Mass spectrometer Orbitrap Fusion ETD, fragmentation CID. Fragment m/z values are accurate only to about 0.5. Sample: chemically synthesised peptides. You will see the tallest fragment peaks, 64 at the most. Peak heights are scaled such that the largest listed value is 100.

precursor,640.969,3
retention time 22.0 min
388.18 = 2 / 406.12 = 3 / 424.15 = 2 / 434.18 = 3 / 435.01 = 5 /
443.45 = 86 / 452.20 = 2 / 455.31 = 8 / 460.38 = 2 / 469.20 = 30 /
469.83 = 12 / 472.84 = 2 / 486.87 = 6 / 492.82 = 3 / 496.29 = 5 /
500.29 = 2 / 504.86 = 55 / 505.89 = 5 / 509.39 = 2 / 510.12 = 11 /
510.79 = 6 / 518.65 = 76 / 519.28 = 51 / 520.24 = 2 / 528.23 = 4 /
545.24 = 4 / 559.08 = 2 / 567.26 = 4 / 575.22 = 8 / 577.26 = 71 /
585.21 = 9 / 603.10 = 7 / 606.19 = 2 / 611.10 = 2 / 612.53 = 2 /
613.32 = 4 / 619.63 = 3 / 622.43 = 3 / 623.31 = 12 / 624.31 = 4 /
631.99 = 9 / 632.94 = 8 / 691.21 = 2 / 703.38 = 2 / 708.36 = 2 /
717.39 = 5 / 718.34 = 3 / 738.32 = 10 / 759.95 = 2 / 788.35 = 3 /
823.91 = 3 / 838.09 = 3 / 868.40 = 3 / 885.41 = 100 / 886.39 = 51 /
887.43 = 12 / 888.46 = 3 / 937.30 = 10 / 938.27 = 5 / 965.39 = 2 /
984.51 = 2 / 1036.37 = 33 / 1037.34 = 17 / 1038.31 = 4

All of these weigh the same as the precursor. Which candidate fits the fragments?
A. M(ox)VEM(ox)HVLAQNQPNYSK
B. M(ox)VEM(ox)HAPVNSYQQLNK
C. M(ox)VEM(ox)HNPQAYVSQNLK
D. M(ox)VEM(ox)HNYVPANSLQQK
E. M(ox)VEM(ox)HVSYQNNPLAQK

M(ox)VEM(ox)HNYVPANSLQQK, choice D.

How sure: confident
Ion assignments:
| m/z | ion |
|---|---|
| 717.39 | y6 |
| 788.35 | y7 +A |
| 885.41 | y8 +P |
| 443.45 | y8++ |
| 984.51 | y9 +V |
| 492.82 | y9++ |
| 838.09 | y14++ |
| 937.30 | b7 |
| 469.20 | b7++ |
| 1036.37 | b8 +V |
| 518.65 | b8++ |
| 567.26 | b9++ +P |
| 703.38 | b12++ +ANS |
| 823.91 | b14++ +LQ |
| 585.21 | y5-H2O |
| 718.34 | y6 isotope |
| 886.39 | y8 isotope |
| 938.27 | b7 isotope |
| 1037.34 | b8 isotope |